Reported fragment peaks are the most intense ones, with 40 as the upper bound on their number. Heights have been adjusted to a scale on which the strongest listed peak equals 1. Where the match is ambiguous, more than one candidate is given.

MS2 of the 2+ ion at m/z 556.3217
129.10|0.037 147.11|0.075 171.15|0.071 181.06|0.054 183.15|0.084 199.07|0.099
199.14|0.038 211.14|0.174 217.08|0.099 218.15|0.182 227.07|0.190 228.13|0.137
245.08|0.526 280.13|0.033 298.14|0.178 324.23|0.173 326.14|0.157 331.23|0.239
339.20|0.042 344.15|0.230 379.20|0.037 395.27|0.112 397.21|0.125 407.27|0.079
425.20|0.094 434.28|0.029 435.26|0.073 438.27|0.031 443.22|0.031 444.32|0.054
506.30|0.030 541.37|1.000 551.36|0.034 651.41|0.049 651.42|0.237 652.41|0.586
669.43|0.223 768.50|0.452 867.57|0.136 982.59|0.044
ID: EDVVQPIIAK - 99%
Mods: none
Chemical formula: C50H86N12O16
Calculated mass: 1110.6285 Da
Bond coverage: 9 of 9
Neutral mass: 1110.629 Da
Residues the ladder does not order: none
Explained peaks:
y_1-H2O 129.10
y_1 147.11
internal VV-CO 171.15
internal PI-CO 183.15
internal VV 199.14
internal PI 211.14
a_2 217.08
y_2 218.15
b_2-H2O 227.07
internal VQ 228.13
b_2 245.08
internal PII 324.23
b_3-H2O 326.14
y_3 331.23
internal QPI 339.20
b_3 344.15
internal PIIA 395.27
b_4-H2O 425.20
internal VQPI 438.27
b_4 443.22
y_4 444.32
y_5 541.37
y_6-NH3 652.41
y_6 669.43
y_7 768.50
y_8 867.57
y_9 982.59

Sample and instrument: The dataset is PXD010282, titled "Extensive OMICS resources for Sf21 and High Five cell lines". The study covers Spodoptera frugiperda and Trichoplusia ni. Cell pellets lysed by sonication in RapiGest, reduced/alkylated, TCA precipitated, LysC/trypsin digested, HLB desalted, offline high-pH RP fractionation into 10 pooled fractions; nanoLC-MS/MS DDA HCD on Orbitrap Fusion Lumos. The digesting enzyme was trypsin. Multiply charged fragments may be listed at their singly charged m/z, since the data were charge-deconvoluted.